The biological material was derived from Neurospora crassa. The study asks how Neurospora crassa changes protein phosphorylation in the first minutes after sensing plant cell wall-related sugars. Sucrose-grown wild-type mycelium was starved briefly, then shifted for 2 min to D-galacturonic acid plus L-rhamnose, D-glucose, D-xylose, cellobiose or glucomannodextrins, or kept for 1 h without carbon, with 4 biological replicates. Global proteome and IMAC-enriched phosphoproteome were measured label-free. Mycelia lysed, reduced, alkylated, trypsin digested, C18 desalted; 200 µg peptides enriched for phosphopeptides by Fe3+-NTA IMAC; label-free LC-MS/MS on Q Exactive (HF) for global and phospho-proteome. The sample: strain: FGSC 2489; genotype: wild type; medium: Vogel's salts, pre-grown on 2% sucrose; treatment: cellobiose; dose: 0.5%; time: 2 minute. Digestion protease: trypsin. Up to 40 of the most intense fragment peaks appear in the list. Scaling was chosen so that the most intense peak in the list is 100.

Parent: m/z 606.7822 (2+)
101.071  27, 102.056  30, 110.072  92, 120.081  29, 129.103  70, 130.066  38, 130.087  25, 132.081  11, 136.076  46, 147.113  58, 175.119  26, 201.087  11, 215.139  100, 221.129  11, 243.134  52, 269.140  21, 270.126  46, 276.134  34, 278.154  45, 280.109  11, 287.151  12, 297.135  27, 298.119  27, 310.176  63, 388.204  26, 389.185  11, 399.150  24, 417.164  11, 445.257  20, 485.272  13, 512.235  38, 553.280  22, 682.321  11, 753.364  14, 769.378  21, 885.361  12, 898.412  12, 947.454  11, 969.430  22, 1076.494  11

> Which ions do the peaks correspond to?
147.113 [y1 +K] | 310.176 [y2 +Y] | 512.235 [y4 +SD] | 769.378 [y7 +GSI] | 898.412 [y8 +E] | 129.103 [y1-H2O] | 130.087 [y1-NH3] | 297.135 [b2-H2O] | 298.119 [b2-NH3] | 101.071 [a1] | 287.151 [a2] | 102.056 [immonium E] | 136.076 [immonium Y]

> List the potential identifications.
QWEGSISDYK
Chance of being right: 99%
Other possibilities: none in contention

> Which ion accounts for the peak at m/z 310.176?
The peak at m/z 310.176 is y2: the last 2 residues (YK), charge 1+.

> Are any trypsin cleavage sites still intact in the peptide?
No site was missed.

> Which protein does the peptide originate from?
ATP-binding cassette sub-family F member 2 (NCU08920, Q1K670), residues 591 to 600.